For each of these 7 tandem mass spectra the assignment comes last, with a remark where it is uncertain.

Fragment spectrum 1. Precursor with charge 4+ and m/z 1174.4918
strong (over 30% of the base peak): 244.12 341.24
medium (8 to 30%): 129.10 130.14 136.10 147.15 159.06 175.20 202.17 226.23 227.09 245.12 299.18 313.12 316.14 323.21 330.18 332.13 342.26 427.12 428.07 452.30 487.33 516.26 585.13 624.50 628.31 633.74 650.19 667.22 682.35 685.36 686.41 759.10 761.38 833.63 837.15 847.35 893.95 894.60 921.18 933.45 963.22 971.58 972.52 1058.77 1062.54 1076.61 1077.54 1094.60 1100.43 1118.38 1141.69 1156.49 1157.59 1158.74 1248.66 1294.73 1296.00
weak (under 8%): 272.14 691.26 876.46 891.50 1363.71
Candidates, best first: not identified

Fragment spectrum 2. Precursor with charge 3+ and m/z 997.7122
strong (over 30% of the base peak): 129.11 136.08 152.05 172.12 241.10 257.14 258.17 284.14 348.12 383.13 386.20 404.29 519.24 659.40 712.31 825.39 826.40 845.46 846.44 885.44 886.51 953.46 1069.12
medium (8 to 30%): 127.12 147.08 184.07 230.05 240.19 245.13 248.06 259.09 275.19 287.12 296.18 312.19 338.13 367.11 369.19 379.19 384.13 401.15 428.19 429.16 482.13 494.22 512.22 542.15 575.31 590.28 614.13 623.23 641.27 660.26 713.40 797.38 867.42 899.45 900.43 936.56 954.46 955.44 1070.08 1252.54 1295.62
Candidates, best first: unassigned

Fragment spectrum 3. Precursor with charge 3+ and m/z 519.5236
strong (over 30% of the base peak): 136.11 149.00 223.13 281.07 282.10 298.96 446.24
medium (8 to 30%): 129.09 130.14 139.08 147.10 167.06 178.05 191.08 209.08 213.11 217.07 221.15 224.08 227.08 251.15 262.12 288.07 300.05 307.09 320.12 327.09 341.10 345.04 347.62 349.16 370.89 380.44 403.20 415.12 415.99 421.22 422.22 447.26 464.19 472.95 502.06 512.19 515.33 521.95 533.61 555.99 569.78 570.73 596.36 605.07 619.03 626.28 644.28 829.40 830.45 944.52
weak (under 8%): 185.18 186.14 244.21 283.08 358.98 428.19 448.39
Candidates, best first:
1. SYS(ph)PDGKES(ph)PSDK (95%)
Precursor mass error: +0.6 ppm
Matched intensity: 40%
Annotated peaks:
ion	m/z
y1-H2O	129.09
immonium Y	136.11
y1	147.10
a2	223.13
y2-H2O	244.21
b2	251.15
y2	262.12
b3-H3PO4	320.12
y3	349.16
b7-H3PO4^2+	358.98
y4-H2O	428.19
y4	446.24
y4 isotope	447.26
b8^2+ or y9-H3PO4^2+	472.95
y5-H3PO4 or b4	515.33
y9^2+	521.95
b10-H3PO4^2+ or b9^2+	555.99
b10^2+ or y11-H3PO4^2+	605.07
y6-H3PO4	644.28
y8-H3PO4	829.40
y8-H3PO4 isotope	830.45
b8 or y9-H3PO4	944.52

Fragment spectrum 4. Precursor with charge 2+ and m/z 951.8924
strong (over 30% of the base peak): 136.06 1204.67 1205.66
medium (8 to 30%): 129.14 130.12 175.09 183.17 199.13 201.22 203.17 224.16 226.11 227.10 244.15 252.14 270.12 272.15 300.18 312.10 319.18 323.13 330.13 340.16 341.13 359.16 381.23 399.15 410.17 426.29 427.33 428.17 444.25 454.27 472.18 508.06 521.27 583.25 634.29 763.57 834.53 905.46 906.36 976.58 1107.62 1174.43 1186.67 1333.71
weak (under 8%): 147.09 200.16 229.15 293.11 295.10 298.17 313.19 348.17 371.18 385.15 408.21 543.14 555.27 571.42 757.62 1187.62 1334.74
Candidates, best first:
1. DSS(ph)SLEPMAAAELSDSGR (45%)
2. DSSS(ph)LEPMAAAELSDSGR (45%)
3. DS(ph)SSLEPMAAAELSDSGR (5%)
The doubt is over which residue is modified.
Annotated peaks (first sequence):
ion	m/z
y1 or a2	175.09
b2	203.17
b3-H3PO4	272.15
y3	319.18
b4-H3PO4	359.16
b5-H3PO4	472.18
y5	521.27
y6	634.29
y7	763.57
y8	834.53
y9	905.46
y9 isotope	906.36
y10	976.58
y11	1107.62
y12-H2O	1186.67
y12	1204.67
y12 isotope	1205.66
y13	1333.71
y13 isotope	1334.74

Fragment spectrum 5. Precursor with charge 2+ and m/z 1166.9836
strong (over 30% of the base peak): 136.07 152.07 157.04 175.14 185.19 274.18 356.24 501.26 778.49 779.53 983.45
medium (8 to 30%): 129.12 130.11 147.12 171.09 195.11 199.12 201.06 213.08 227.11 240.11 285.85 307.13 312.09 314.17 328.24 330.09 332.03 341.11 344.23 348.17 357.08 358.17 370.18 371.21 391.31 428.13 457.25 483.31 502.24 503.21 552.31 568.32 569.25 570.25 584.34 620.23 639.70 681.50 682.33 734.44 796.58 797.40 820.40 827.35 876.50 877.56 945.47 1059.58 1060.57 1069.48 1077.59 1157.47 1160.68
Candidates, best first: no reliable match

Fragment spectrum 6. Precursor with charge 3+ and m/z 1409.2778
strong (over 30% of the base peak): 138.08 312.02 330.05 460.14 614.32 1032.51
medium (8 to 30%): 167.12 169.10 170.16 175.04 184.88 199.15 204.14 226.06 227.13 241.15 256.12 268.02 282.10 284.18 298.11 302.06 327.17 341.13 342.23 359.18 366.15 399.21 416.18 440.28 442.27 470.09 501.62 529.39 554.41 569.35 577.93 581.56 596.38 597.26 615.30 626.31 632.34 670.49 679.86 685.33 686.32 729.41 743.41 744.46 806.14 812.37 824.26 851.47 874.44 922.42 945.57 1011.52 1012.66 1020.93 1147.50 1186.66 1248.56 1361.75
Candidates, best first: no peptide assigned

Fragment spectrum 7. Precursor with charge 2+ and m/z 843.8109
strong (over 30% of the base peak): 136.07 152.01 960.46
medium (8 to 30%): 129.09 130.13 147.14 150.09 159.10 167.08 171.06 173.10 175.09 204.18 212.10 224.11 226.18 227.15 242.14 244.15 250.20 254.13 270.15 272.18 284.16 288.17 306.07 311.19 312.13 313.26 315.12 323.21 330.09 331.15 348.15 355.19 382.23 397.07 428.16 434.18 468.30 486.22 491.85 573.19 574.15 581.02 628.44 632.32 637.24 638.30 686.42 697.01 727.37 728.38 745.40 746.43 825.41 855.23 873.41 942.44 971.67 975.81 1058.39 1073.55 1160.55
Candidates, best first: not identified

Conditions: The origin of the sample is Mus musculus. The mass spectrometer used for acquisition was Orbitrap Fusion Lumos. The fragment scans are low resolution (about ±0.5 m/z).